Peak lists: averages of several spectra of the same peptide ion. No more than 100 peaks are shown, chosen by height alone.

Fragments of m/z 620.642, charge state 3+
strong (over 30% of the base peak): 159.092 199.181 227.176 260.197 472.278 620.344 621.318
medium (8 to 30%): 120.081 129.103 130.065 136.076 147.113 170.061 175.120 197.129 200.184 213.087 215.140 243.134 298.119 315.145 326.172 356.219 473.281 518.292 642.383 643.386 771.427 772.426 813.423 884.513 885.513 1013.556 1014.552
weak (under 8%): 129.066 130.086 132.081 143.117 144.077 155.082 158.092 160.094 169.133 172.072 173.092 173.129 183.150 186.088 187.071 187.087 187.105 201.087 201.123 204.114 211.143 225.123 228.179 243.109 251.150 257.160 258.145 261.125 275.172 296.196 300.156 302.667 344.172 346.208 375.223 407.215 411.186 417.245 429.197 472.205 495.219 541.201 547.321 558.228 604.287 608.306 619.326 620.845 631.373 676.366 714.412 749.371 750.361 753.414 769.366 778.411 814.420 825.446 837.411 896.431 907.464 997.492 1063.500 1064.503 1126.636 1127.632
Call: WQQDPLWQM(ox)LTAAQK, fairly confident, 90%
Modifications: oxidation on M9
Share of listed intensity explained: 14%
Source protein: Fe(3+) dicitrate-binding periplasmic protein FecB (fecB, P15028)
Residues: 246-260
Matched peaks: 129.103 is y_1-H2O | 130.086 is y_1-NH3 | 147.113 is y_1 | 159.092 is immonium W | 160.094 is immonium W+i | 257.160 is y_2-H2O | 258.145 is y_2-NH3 | 275.172 is y_2 | 298.119 is b_2-NH3 | 315.145 is b_2 | 346.208 is y_3 | 417.245 is y_4 | 518.292 is y_5 | 541.201 is b_4-NH3 | 558.228 is b_4 | 631.373 is y_6 | 714.412 is y_7-CH4SO | 750.361 is b_6-H2O | 778.411 is y_7 | 837.411 is y_14^2

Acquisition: The sample analysed here came from Escherichia coli. Precursors were fragmented using HCD.